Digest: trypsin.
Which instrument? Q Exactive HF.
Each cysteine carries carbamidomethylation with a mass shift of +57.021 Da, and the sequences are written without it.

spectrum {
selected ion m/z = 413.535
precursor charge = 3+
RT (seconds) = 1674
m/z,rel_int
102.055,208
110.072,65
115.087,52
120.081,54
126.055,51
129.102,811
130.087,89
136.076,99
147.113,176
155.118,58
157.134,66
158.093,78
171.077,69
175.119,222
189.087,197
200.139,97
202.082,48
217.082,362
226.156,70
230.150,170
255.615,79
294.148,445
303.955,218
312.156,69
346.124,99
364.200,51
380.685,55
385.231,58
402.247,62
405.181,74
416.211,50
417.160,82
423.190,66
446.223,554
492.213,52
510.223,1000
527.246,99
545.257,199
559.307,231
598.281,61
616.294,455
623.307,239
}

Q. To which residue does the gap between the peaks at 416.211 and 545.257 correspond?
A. The residue matching the gap of 129.046 is glutamate (E), residue mass 129.043.

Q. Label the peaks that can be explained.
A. imm. E = 102.06, y1-18 = 129.10, y1-17 = 130.09, y1 = 147.11, int SE-28 = 189.09, b2 = 200.14, int SE = 217.08, y2-64 = 230.15, y4^2+ = 255.62, y2 = 294.15, y5^2+ = 312.16, int SEE = 346.12, y3-18 = 405.18, b4 = 416.21, int SEEA = 417.16, y3 = 423.19, y4-64 = 446.22, y4-18 = 492.21, y4 = 510.22, b5-18 = 527.25, b5 = 545.26, y5-64 = 559.31, b6-18 = 598.28, b6 = 616.29, y5 = 623.31

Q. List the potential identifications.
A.
1) AKSEEALSEM(+15.99)K, 99%